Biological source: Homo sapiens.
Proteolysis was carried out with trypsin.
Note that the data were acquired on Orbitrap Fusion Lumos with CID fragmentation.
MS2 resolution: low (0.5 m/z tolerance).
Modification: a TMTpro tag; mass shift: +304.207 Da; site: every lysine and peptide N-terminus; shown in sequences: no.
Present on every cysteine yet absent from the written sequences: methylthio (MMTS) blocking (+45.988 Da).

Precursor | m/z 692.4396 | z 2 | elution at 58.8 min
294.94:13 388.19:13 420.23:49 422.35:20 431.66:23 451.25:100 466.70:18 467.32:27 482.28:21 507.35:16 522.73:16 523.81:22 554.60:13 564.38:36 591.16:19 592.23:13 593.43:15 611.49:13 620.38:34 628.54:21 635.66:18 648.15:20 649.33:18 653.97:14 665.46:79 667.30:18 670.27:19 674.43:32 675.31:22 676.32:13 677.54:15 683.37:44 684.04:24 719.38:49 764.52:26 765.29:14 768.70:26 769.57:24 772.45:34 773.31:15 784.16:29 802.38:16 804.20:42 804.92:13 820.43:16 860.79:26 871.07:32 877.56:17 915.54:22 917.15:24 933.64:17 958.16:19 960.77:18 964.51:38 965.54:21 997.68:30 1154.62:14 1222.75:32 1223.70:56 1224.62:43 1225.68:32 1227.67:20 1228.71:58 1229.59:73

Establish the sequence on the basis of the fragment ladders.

Precursor m/z 692.4396, charge 2+, neutral mass 1382.865 Da.

The y ions, taken from the C-terminus, build up from water plus a proton (19.018):
y1 451.25: +432.23 = K(+304.21)
y2 564.38: +113.13 = L/I
y3 665.46: +101.08 = T
y4 764.52: +99.06 = V
y5 877.56: +113.04 = L/I
y6 964.51: +86.95 = S
Delta (MH+ - last y): 419.36 = D with the terminal +304.21

b ladder, read from the N-terminal end, beginning with a proton (1.007):
b1 420.23: +419.22 = D with the terminal +304.21
b2 507.35: +87.12 = S
b3 620.38: +113.03 = L/I
b4 719.38: +99.00 = V
b5 820.43: +101.05 = T
b6 933.64: +113.21 = L/I
What remains between the final b ion and the whole peptide (MH+, less water)? 432.22 = K(+304.21)

The matched peptide is DSLVTLK, calculated mass 1382.863 Da. Note that the steps do not separate L from I.

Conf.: 99%
Annotated peaks:
* 420.23 = b1
* 451.25 = y1
* 507.35 = b2
* 564.38 = y2
* 620.38 = b3
* 665.46 = y3
* 683.37 = parent-H2O++
* 719.38 = b4
* 764.52 = y4
* 802.38 = b5-H2O
* 820.43 = b5
* 877.56 = y5
* 915.54 = b6-H2O
* 933.64 = b6
* 964.51 = y6
* 965.54 = y6 iso1